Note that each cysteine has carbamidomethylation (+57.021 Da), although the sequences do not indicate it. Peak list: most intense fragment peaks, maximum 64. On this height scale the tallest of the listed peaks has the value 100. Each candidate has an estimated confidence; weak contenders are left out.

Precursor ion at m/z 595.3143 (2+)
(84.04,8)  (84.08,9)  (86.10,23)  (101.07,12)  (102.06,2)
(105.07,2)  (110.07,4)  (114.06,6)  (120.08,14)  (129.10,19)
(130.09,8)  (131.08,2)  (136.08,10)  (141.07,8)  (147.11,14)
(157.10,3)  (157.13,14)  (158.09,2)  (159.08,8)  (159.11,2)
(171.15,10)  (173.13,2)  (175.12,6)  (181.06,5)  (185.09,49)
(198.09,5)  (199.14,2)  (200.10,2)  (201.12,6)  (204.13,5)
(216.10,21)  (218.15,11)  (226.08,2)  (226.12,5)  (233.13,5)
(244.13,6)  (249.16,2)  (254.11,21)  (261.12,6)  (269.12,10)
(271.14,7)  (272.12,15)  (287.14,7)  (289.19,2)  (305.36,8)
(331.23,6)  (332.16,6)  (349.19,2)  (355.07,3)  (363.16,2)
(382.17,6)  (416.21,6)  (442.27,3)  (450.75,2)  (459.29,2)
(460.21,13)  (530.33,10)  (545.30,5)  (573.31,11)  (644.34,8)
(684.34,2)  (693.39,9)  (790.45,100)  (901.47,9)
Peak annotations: Q-NH3 immonium at 84.04; K-NH3 immonium at 84.08; L/I immonium at 86.10; Q immonium at 101.07; b(1) at 114.06; y(1)-H2O at 129.10; y(1)-NH3 at 130.09; int. AS-CO at 131.08; Y immonium at 136.08; int. AS-H2O at 141.07; y(1) at 147.11; a(2) at 157.10; int. AS at 159.08; b(2) at 185.09; int. SQ-H2O at 198.09; int. AQ at 200.10; y(2)-NH3 at 201.12; int. SQ at 216.10; y(2) at 218.15; int. QP at 226.12; int. PY-CO at 233.13; a(3) at 244.13; b(3)-H2O at 254.11; int. PY at 261.12; int. ASQ-H2O at 269.12; b(3) at 272.12; int. ASQ at 287.14; y(3) at 331.23; int. PYA at 332.16; b(4)-H2O at 382.17; y(4)-NH3 at 442.27; y(4) at 459.29; y(5) at 530.33; int. PYAQL at 573.31; int. PYAQLA at 644.34; y(6) at 693.39; y(7) at 790.45; y(8)-NH3 at 901.47
Best match: [Acetyl]-AASQPYAQLAK (confidence 99%)
Modified residues: acetylation on the N-terminus; Explained intensity: 79%; Bonds covered: 10 of 10; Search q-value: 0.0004; Organism: Verticillium dahliae; Order not fixed by the main ion series: none

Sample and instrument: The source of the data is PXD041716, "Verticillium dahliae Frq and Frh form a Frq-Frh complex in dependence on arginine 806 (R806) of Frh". Sampled organism(s): Verticillium dahliae JR2. Sample conditions: strain: JR2; material: mycelium; medium: simulated xylem medium; time: 2 days; extract: GFP pull-down eluate. Enzyme used for proteolysis: trypsin. Instrument used: Q Exactive HF. Where isotope peaks gave a fragment's charge, it was converted to its singly charged m/z.